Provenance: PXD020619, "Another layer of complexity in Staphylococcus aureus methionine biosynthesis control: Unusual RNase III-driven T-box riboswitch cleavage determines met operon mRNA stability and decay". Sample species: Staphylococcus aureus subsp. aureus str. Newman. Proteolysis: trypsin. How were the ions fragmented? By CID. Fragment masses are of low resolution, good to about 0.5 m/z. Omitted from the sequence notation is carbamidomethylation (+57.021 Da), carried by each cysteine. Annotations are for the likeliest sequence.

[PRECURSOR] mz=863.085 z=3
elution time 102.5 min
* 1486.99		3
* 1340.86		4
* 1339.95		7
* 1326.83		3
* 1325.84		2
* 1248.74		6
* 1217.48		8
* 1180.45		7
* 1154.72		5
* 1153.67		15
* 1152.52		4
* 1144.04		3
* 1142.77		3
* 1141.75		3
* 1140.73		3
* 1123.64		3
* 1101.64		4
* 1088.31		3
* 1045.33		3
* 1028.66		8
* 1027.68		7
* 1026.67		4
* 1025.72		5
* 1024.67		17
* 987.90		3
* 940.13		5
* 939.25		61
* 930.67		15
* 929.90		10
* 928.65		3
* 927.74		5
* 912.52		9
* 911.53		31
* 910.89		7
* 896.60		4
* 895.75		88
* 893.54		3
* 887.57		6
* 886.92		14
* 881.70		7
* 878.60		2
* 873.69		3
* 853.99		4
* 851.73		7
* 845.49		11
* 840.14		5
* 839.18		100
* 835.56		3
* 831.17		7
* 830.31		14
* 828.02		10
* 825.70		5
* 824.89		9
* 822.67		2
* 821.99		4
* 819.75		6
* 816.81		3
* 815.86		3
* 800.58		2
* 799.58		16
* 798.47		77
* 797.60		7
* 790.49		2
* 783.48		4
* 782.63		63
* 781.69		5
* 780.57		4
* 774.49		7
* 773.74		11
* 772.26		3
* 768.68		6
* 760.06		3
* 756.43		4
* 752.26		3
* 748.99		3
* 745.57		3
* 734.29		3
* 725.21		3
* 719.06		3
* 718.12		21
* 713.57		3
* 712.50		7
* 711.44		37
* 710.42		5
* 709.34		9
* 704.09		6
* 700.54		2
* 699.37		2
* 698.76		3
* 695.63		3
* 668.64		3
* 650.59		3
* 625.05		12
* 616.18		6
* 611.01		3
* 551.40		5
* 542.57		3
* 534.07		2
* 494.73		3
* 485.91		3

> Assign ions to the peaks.
625.05,b12^2
711.44,y6
712.50,y6 isotope
718.12,b13^2
773.74,b14-H2O^2 or b14-NH3^2
782.63,b14^2
798.47,y7
799.58,y7 isotope
830.31,b15-H2O^2 or b15-NH3^2
839.18,b15^2
886.92,b16-H2O^2 or b16-NH3^2
893.54,y8-H2O
895.75,b16^2
911.53,y8
939.25,b17^2
1024.67,y9
1025.72,y9 isotope
1101.64,b11
1153.67,y10
1154.72,y10 isotope
1217.48,b22^2
1248.74,b12

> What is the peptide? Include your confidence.
1. NNGGGHLNHSLFWELLSPNSEEK[Label:13C(6)15N(2)] (99%)

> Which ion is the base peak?
For m/z 839.18, the assignment is b15^2: the first 15 residues (NNGGGHLNHSLFWEL), charge 2+.

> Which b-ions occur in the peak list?
b11, b12, b13, b14, b15, b16, b17 and b22.